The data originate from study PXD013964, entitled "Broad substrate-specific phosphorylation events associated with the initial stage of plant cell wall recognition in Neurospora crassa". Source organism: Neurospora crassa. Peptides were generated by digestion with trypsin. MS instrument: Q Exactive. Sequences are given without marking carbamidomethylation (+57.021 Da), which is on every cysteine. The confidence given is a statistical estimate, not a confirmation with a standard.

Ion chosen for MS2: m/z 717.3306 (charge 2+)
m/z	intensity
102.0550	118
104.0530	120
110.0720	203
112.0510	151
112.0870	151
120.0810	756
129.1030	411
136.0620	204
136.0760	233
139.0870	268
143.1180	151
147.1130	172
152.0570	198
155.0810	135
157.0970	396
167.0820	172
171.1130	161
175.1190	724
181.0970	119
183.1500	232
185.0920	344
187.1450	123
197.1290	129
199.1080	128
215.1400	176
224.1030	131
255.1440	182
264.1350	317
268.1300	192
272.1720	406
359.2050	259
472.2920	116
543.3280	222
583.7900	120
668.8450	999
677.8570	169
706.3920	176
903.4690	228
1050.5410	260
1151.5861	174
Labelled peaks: [(175.1190, "y1+"), (272.1720, "y2+"), (359.2050, "y3+"), (472.2920, "y4+"), (543.3280, "y5+"), (706.3920, "y6+"), (185.0920, "b2+"), (255.1440, "y2-NH3+"), (903.4690, "y8-H3PO4+"), (1050.5410, "y9-H3PO4+"), (1151.5861, "y10-H3PO4+"), (167.0820, "b2-H2O+"), (268.1300, "b3-H2O+"), (157.0970, "a2+"), (171.1130, "int. PT-CO"), (181.0970, "int. PT-H2O"), (199.1080, "int. PT"), (112.0870, "R-NH3 immonium"), (120.0810, "F immonium"), (136.0760, "Y immonium")]
Putative IDs:
#1 SPTFS(ph)QYALSPR, probability 90%
Mods: phosphorylation on S5 | Elemental formula: C61H93N16O22P | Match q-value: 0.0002 | Source protein: Hyphal anastamosis-8 protein (ham-8, Q7SEK3) | Location: 369-380 | Organism: Neurospora crassa | Residues the ladder does not order: S1-P2, T3-Q6